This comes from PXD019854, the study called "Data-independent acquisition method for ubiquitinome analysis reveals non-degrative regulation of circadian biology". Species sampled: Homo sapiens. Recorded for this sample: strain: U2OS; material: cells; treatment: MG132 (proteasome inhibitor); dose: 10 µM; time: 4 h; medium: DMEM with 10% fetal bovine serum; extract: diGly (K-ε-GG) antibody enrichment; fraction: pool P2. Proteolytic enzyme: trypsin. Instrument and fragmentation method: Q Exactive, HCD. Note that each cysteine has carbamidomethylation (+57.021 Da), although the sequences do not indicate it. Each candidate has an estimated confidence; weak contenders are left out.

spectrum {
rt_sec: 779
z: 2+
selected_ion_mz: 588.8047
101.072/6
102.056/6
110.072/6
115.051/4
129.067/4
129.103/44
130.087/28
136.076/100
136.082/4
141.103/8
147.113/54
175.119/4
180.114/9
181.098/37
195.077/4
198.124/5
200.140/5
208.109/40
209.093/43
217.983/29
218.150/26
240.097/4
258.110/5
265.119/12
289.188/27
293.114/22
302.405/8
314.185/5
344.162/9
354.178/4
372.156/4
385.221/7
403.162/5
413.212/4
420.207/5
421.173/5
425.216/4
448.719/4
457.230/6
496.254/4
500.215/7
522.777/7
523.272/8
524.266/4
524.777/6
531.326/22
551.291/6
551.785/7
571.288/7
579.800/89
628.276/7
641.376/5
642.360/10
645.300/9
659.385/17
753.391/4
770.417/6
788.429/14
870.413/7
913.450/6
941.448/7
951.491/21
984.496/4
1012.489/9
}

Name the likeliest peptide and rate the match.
{"QPYEQK[+114.0429]AAK": "99%"}

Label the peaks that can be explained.
m/z 101.072: a1+
m/z 102.056: imm. E
m/z 129.103: y1-H2O+
m/z 130.087: y1-NH3+
m/z 136.076: imm. Y
m/z 147.113: y1+
m/z 198.124: a2+
m/z 200.140: y2-H2O+
m/z 208.109: b2-H2O+
m/z 209.093: b2-NH3+
m/z 218.150: y2+
m/z 240.097: EQ-H2O internal
m/z 258.110: EQ internal
m/z 265.119: YE-CO internal
m/z 289.188: y3+
m/z 293.114: YE internal
m/z 314.185: K[+114.0429]A internal
m/z 372.156: b3-NH3+
m/z 385.221: K[+114.0429]AA internal
m/z 403.162: YEQ-H2O internal
m/z 421.173: YEQ internal
m/z 500.215: b4-H2O+
m/z 524.777: y8++
m/z 531.326: y4+
m/z 571.288: EQK[+114.0429]A internal
m/z 579.800: prec-H2O++
m/z 628.276: b5-H2O+
m/z 642.360: y5-NH3+
m/z 659.385: y5+
m/z 770.417: y6-H2O+
m/z 788.429: y6+
m/z 870.413: b6-H2O+
m/z 941.448: b7-H2O+
m/z 951.491: y7+
m/z 1012.489: b8-H2O+

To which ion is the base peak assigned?
The peak at m/z 136.076 is the ion imm. Y, which here means the immonium ion of tyrosine.